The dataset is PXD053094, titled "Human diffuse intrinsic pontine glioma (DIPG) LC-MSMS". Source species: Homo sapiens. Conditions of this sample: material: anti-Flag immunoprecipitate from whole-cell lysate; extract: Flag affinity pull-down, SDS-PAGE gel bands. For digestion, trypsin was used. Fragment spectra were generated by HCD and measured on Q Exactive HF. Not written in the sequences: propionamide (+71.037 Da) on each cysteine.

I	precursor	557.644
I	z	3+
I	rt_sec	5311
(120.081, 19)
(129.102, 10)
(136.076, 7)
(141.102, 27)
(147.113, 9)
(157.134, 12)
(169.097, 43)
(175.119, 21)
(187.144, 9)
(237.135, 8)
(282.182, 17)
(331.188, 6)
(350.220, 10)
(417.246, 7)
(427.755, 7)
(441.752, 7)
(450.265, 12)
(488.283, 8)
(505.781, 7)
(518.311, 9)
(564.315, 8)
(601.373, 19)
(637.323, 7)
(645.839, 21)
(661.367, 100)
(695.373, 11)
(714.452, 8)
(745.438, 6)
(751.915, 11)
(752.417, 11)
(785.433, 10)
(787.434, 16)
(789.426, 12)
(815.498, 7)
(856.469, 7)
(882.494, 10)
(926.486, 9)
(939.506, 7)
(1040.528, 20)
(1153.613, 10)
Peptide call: PAIVHINHQPFLER
How sure: high
Alternative assignments: n/a
Modifications: none
Monoisotopic mass: 1669.9053 Da
Cleavages seen: 12 of 13
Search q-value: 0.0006
Species: Homo sapiens
Neutral mass: 1669.910 Da
Residues the ladder does not order: L12-E13
Peak annotations:
m/z 661.367: y5
m/z 169.097: b2
m/z 141.102: a2
m/z 645.839: y10^2+
m/z 175.119: y1
m/z 1040.528: y8
m/z 120.081: Imm-F
m/z 282.182: b3
m/z 787.434: y13^2+
m/z 789.426: y6
m/z 695.373: y11^2+
m/z 752.417: y12^2+ isotope
m/z 751.915: y12^2+
m/z 1153.613: y9
m/z 882.494: b8
m/z 350.220: internal-IVH
m/z 926.486: y7
m/z 518.311: b5
m/z 564.315: y4
m/z 237.135: internal-VH
m/z 637.323: y10-17^2+
m/z 505.781: b9^2+
m/z 441.752: b8^2+
m/z 417.246: y3
m/z 745.438: b7
m/z 331.188: y5^2+